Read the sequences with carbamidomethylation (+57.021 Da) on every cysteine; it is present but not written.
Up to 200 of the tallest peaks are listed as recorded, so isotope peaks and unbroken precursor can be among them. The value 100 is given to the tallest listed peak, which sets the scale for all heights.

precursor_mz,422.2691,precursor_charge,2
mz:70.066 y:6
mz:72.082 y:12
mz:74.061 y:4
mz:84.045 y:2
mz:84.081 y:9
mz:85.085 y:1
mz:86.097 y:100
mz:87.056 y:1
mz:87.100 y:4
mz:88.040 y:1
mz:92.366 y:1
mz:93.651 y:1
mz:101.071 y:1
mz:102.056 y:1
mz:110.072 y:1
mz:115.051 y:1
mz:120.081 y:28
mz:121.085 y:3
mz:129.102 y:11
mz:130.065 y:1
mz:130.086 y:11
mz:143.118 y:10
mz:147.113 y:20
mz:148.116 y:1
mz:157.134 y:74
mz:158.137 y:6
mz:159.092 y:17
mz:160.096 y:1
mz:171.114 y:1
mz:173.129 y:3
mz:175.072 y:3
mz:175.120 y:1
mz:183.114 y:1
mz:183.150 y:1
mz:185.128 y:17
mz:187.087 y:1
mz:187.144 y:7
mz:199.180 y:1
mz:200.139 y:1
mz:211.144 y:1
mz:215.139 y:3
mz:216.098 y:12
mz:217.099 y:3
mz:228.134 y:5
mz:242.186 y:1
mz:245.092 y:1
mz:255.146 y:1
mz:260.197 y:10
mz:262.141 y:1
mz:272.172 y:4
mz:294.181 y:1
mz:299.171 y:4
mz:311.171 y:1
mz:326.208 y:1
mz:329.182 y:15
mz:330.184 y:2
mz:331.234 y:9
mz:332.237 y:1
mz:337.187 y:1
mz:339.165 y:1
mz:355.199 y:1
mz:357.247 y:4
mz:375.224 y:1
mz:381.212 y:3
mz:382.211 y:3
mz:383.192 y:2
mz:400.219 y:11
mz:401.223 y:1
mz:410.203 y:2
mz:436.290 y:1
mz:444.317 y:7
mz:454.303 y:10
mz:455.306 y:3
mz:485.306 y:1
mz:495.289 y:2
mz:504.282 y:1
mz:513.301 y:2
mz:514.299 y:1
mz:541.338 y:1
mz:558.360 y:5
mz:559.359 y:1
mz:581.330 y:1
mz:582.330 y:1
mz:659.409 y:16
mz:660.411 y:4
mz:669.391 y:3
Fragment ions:
mz,ion
147.113,y(1)
260.197,y(2)
331.234,y(3)
444.317,y(4)
558.360,y(5)
659.409,y(6)
185.128,b(2)
400.219,b(4)
513.301,b(5)
129.102,y(1)-H2O
130.086,y(1)-NH3
242.186,y(2)-H2O
541.338,y(5)-NH3
382.211,b(4)-H2O
383.192,b(4)-NH3
495.289,b(5)-H2O
157.134,a(2)
485.306,a(5)
187.144,internal-LT-CO
200.139,internal-NL-CO
215.139,internal-LT
216.098,internal-TN
228.134,internal-NL
299.171,internal-NLA
311.171,internal-LTN-H2O
329.182,internal-LTN
74.061,imm(T)
84.081,imm(K-NH3)
86.097,imm(L/I)
87.056,imm(N)
85.085,imm(K-NH3) isotope
87.100,imm(L/I) isotope
148.116,y(1) isotope
158.137,a(2) isotope
217.099,internal-TN isotope
330.184,internal-LTN isotope
332.237,y(3) isotope
401.223,b(4) isotope
514.299,b(5) isotope
559.359,y(5) isotope
660.411,y(6) isotope
Candidate sequences:
  ALTNLALK: 99%
Calculated mass: 842.5226 Da
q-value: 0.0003
Observed mass: 842.524 Da
Order not shown by the fragments: A1-L2

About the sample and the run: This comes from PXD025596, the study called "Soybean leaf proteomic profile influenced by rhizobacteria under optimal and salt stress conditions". The sample originates from Glycine max. Conditions of this sample: material: leaf; setting: growth chamber, vermiculite; time: 28 days after planting. enzyme=trypsin. Acquisition was done on Q Exactive HF.